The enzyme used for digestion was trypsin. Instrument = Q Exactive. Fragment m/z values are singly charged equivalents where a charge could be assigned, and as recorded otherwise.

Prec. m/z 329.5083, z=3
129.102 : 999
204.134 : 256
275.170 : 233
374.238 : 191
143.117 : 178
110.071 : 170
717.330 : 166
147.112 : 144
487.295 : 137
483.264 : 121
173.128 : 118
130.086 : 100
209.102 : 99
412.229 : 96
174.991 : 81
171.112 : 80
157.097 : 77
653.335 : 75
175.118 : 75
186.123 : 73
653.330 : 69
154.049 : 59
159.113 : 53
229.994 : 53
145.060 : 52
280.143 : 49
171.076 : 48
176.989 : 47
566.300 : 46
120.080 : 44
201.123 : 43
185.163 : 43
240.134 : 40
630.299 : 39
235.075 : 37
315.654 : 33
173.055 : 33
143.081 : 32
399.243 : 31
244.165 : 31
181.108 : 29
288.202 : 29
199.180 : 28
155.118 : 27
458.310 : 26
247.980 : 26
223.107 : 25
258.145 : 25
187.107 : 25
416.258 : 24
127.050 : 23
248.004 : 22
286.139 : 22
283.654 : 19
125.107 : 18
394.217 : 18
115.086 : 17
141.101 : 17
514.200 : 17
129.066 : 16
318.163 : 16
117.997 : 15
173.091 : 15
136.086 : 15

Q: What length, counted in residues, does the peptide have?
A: 10 amino acid residues.

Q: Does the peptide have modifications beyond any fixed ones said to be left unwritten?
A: Yes, the following: oxidation on M5.

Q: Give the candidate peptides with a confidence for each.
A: GVLSM(ox)AHAGK (very high, 99%)

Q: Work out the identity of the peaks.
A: 110.071 imm. H, 129.066 int AG, 129.102 a2, 130.086 y1-NH3, 147.112 y1, 157.097 b2, 173.128 int LS-CO, 181.108 int AH-CO, 186.123 y2-H2O, 187.107 y2-NH3, 201.123 int LS, 204.134 y2, 209.102 int AH, 235.075 int SM(ox), 258.145 y3-NH3, 275.170 y3, 283.654 y6-CH4SO^2+, 315.654 y6^2+, 394.217 y4-H2O, 412.229 y4, 483.264 y5, 566.300 y6-CH4SO, 630.299 y6, 653.335 y7-CH4SO, 717.330 y7

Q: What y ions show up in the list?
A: y1, y2, y3, y4, y5, y6 and y7.